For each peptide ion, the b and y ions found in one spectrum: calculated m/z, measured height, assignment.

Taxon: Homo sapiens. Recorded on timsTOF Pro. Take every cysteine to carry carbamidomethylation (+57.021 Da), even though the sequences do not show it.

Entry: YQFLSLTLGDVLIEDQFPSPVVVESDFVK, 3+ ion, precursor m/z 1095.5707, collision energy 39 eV
(1302.694, 63) y12,
(1237.646, 66) b11,
(1118.609, 38) y10,
(1024.533, 59) y18 2+,
(1023.551, 56) b9,
(966.529, 50) b8,
(922.488, 8) y8,
(911.449, 80) y16 2+,
(853.445, 50) b7,
(823.420, 79) y7,
(752.398, 54) b6,
(725.385, 77) y13 2+,
(724.351, 60) y6,
(651.851, 60) y12 2+,
(639.314, 70) b5,
(595.309, 52) y5,
(552.282, 52) b4,
(439.198, 100) b3,
(292.129, 34) b2

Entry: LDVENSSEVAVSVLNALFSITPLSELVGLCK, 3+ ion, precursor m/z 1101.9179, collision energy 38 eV
(1416.777, 41) y13,
(1216.661, 38) y11,
(1143.553, 37) b11,
(1115.613, 7) y10,
(1081.100, 55) y20 2+,
(1044.484, 54) b10,
(1037.584, 59) y19 2+,
(973.447, 87) b9,
(931.508, 45) y17 2+,
(874.379, 63) b8,
(838.968, 100) y15 2+,
(818.444, 18) y7,
(745.336, 61) b7,
(689.401, 70) y6,
(658.304, 9) b6,
(608.834, 58) y11 2+,
(576.317, 34) y5,
(571.272, 75) b5,
(477.249, 79) y4,
(307.143, 56) y2

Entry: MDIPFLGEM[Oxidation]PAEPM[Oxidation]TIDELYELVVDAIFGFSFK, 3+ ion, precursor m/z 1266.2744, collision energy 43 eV
(1342.741, 23) y12,
(1229.656, 49) y11,
(1225.614, 5) y21 2+,
(1130.588, 16) y10,
(1050.464, 34) b9,
(1031.520, 42) y9,
(916.493, 47) y8,
(903.428, 32) b8,
(845.456, 21) y7,
(732.372, 38) y6,
(717.364, 55) b6,
(585.303, 48) y5,
(528.282, 40) y4,
(381.213, 100) y3,
(294.181, 40) y2

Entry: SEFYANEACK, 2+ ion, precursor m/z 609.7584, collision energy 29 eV
(1002.435, 52) y8,
(855.367, 55) y7,
(712.294, 20) b6,
(692.303, 89) y6,
(621.266, 37) y5,
(598.251, 35) b5,
(507.223, 30) y4,
(378.181, 42) y3,
(364.150, 100) b3,
(307.143, 54) y2,
(217.082, 62) b2